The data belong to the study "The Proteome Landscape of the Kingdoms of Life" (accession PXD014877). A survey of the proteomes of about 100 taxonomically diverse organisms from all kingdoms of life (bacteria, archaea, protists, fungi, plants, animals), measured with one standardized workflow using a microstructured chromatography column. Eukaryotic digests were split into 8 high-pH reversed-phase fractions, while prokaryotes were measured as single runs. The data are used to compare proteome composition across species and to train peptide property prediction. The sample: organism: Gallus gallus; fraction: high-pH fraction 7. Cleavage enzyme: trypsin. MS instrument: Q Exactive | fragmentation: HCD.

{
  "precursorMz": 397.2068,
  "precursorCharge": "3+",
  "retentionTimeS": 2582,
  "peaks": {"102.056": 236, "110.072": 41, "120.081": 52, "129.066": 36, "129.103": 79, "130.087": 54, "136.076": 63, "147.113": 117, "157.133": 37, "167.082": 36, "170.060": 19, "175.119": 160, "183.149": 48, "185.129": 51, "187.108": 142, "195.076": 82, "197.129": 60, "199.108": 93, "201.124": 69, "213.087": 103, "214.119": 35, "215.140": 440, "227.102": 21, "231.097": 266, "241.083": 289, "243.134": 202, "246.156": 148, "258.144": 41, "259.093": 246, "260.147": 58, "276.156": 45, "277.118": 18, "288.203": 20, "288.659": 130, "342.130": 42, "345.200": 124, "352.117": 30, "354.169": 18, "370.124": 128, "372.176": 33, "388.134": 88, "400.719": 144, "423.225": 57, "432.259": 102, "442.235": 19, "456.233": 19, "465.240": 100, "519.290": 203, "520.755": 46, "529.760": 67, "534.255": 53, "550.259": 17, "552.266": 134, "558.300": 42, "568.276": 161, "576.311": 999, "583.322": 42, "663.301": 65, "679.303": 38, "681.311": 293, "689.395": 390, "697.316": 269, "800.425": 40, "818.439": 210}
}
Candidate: IEEELGSK(+58.01)AR
Confidence in the match: 75%
Observed mass: 1188.599 Da
Peaks accounted for: 102.06 [immonium E], 175.12 [y1+], 215.14 [a2+], 231.10 [int EE-CO], 241.08 [int EE-H2O], 243.13 [b2+], 246.16 [y2+], 258.14 [int K(+58.01)A], 259.09 [int EE], 260.15 [y4++], 288.66 [y5++], 345.20 [y6++], 354.17 [b3-H2O+], 370.12 [int EEE-H2O], 372.18 [b3+], 388.13 [int EEE], 400.72 [y7-H2O++], 432.26 [y3+], 465.24 [y8-H2O++], 519.29 [y4+], 529.76 [y9-H2O++], 558.30 [y5-H2O+], 576.31 [y5+], 689.40 [y6+], 800.43 [y7-H2O+], 818.44 [y7+]